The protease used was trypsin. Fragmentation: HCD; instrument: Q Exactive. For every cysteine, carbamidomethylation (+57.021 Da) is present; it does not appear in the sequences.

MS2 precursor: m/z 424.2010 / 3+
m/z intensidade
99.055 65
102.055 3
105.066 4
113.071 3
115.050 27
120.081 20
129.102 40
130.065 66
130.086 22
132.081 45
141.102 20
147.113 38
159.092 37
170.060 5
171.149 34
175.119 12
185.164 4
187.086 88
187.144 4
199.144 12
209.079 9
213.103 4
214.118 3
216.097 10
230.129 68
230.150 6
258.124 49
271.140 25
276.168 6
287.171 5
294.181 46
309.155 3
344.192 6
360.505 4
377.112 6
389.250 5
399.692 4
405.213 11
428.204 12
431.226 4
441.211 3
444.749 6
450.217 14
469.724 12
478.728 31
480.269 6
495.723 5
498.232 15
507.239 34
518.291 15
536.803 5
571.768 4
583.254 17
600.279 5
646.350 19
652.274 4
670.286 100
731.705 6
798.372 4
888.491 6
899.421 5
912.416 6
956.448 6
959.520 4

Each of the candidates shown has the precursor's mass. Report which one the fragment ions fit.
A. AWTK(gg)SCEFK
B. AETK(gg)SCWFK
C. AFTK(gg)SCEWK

Pick A, AWTK(gg)SCEFK.

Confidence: confident
Peak labels: 670.29 y5, 230.13 a2, 258.12 b2, 294.18 y2, 129.10 y1-H2O, 147.11 y1, 159.09 immonium W, 507.24 y7 2+, 130.09 y1-NH3, 120.08 immonium F, 583.25 y4, 498.23 y7-H2O 2+, 405.21 y3-H2O, 344.19 internal-TK(gg), 276.17 y2-H2O, 377.11 internal-SCE, 912.42 y6, 600.28 y8 2+, 652.27 y5-H2O, 431.23 internal-TK(gg)S, 102.06 immonium E